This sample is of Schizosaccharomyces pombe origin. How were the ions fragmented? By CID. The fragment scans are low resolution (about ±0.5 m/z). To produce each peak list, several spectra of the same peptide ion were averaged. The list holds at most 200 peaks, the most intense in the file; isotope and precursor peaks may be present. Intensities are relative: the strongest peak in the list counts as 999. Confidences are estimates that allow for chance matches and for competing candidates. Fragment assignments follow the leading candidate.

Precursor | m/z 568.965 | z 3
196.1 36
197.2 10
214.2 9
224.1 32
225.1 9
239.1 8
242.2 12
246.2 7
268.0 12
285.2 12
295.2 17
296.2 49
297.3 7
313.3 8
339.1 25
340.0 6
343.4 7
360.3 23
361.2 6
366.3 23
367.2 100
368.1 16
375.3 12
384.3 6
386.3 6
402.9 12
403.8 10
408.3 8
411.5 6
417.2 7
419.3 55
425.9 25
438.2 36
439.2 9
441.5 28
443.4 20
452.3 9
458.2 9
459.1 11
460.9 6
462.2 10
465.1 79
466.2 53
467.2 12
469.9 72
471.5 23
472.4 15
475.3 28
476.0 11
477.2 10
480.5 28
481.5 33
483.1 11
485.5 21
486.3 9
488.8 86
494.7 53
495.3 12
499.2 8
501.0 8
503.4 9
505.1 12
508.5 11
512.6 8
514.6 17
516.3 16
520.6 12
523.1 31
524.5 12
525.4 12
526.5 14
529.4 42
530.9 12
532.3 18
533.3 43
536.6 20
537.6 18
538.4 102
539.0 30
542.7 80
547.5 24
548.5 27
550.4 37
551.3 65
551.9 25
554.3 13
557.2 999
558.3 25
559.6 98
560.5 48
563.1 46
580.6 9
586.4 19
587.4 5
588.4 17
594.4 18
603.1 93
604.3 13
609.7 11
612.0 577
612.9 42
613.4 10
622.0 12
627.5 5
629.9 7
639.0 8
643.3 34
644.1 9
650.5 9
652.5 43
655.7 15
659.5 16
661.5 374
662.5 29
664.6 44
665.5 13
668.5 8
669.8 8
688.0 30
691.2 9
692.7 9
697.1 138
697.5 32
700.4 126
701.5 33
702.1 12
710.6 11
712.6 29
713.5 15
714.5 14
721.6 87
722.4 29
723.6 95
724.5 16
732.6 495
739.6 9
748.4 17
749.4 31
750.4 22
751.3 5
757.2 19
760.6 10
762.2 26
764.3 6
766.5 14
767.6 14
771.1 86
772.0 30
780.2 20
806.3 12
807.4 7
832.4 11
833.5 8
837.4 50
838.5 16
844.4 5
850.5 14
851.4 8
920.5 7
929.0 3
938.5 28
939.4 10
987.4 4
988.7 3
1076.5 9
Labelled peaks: b2-H2O 224.1 | y3 360.3 | y3 iso1 361.2 | b4-NH3 367.2 | b4-NH3 iso1 368.1 | y8++ 419.3 | y9++ 469.9 | y14+++ 488.8 | y10++ 538.4 | y11-H2O++ or y11-NH3++ 603.1 | y11++ 612.0 | y6 643.3 | y12++ 661.5 | y13++ 697.1 | y7 700.4 | y7 iso1 701.5 | b14-H2O++ 721.6 | y14-H2O++ 723.6 | y14++ 732.6 | b7-H2O 749.4 | b15-H2O++ 771.1 | y8 837.4 | y8 iso1 838.5 | y9 938.5 | y9 iso1 939.4
First choice: QLAAVFHTHGGPENVK
Match confidence: 0.99
Modifications: none
Chemical formula: C76H117N23O22
Theoretical neutral mass: 1703.8744 Da
Explained intensity: 43%
Source protein: Alcohol dehydrogenase (adh1, P00332)
Location: 7-22
Organism: Schizosaccharomyces pombe